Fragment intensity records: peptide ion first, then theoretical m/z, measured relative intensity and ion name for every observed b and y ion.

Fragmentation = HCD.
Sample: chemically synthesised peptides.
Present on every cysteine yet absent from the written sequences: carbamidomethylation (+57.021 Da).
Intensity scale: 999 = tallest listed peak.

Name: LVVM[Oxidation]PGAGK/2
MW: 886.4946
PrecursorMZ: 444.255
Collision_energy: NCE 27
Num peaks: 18
147.113 12 y1
204.134 26 y2
213.160 553 b2
215.126 3 y5²⁺
275.171 17 y3
288.644 18 y6²⁺
312.228 77 b3
332.193 27 y4
338.178 360 y7²⁺
387.713 83 y8²⁺
429.246 847 y5
459.264 49 b4
576.281 272 y6
613.338 2 b6
675.349 999 y7
684.375 5 b7
741.396 3 b8
774.418 139 y8

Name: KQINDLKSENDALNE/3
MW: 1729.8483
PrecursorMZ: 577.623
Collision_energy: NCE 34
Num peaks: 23
148.060 999 y1
242.648 6 b4²⁺
257.161 114 b2
262.103 760 y2
300.161 39 b5²⁺
356.703 7 b6²⁺
370.245 247 b3
375.187 34 y3
420.751 8 b7²⁺
446.225 9 y4
464.267 33 b8²⁺
484.288 51 b4
528.788 82 b9²⁺
585.809 241 b10²⁺
599.315 249 b5
643.323 633 b11²⁺
678.841 216 b12²⁺
712.399 280 b6
792.405 27 b14²⁺
840.494 81 b7
927.526 18 b8
1056.568 22 b9
1170.611 8 b10

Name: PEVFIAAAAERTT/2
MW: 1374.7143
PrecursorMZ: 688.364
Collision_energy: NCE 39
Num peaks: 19
120.066 9 y1
221.113 18 y2
227.103 999 b2
326.171 498 b3
360.188 41 y7²⁺
377.214 77 y3
473.239 90 b4
506.257 22 y4
577.294 49 y5
586.324 17 b5
648.331 82 y6
657.361 17 b6
719.368 154 y7
728.398 34 b7
790.405 333 y8
903.489 170 y9
1050.558 185 y10
1149.626 93 y11
1278.669 33 y12

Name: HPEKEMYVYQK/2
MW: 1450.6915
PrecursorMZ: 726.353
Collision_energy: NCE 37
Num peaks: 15
147.113 282 y1
235.119 999 b2
275.171 242 y2
364.162 45 b3
438.235 383 y3
537.303 158 y4
657.824 59 y10²⁺
700.366 82 y5
831.407 160 y6
915.403 179 b7
960.450 170 y7
1014.471 176 b8
1088.544 133 y8
1217.587 77 y9
1314.640 64 y10

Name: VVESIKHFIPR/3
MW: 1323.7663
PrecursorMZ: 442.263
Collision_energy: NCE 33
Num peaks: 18
175.119 129 y1
199.144 222 b2
272.172 337 y2
328.187 9 b3
335.195 357 y5²⁺
385.256 193 y3
399.243 157 y6²⁺
415.219 8 b4
455.785 78 y7²⁺
499.301 289 y8²⁺
532.324 608 y4
563.822 607 y9²⁺
613.356 420 y10²⁺
669.383 999 y5
797.478 289 y6
910.562 41 y7
997.594 62 y8
1126.637 11 y9